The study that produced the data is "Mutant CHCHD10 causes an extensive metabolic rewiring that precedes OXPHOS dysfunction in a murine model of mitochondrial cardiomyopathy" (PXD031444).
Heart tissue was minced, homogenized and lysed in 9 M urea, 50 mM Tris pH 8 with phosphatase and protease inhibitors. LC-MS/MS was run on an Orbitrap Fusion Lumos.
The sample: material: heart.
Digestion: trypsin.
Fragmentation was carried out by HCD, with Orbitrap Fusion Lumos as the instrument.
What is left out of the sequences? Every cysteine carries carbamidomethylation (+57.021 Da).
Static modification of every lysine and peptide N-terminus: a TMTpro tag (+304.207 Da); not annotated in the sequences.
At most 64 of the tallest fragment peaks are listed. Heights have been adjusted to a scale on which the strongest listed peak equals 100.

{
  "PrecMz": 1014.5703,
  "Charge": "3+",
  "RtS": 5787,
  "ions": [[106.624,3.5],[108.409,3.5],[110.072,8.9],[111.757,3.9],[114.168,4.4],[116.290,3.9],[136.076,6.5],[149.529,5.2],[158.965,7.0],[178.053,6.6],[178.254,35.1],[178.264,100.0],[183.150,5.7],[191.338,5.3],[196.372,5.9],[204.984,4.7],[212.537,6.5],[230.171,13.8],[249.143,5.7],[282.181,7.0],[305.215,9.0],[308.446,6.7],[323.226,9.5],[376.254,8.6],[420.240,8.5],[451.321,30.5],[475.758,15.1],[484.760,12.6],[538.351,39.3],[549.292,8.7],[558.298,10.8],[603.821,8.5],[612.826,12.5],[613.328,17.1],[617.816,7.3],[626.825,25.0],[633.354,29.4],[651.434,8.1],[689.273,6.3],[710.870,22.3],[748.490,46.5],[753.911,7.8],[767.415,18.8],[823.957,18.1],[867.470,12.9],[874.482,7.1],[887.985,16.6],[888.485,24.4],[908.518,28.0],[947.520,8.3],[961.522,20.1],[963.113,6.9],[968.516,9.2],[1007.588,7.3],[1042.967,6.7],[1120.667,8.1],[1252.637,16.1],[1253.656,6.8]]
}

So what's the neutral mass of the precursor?
3040.689 Da, i.e. (m/z − 1.00728) × 3.

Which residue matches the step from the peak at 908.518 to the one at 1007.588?
Gap 99.070: valine (V), residue mass 99.068.

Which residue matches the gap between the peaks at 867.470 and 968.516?
A residue mass of 101.048, that of threonine (T), matches the observed gap of 101.046.

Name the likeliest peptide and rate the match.
1. AEQPHTFHPALLQFLVCPLSK - very strong

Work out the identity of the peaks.
451.321 y1 +K; 538.351 y2 +S; 651.434 y3 +L; 748.490 y4 +P; 908.518 y5 +C; 1007.588 y6 +V; 1120.667 y7 +L; 376.254 b1 +A; 633.354 b3 +EQ; 867.470 b5 +PH; 968.516 b6 +T; 484.760 b6 2+; 558.298 b7 2+ +F; 1252.637 b8 +H; 626.825 b8 2+; 710.870 b10 2+ +PA; 767.415 b11 2+ +L; 823.957 b12 2+ +L; 887.985 b13 2+ +Q; 961.522 b14 2+ +F; 475.758 b6-H2O 2+; 549.292 b7-H2O 2+; 617.816 b8-H2O 2+; 282.181 internal PAL; 110.072 immonium H; 305.215 intact tag; 888.485 b13 2+ iso1

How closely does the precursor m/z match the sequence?
That is an error of +2.4 ppm, since the calculated m/z is 1014.5679.

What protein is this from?
Protein preY, mitochondrial (Pyurf, Q9D1C3), residues 42 to 62.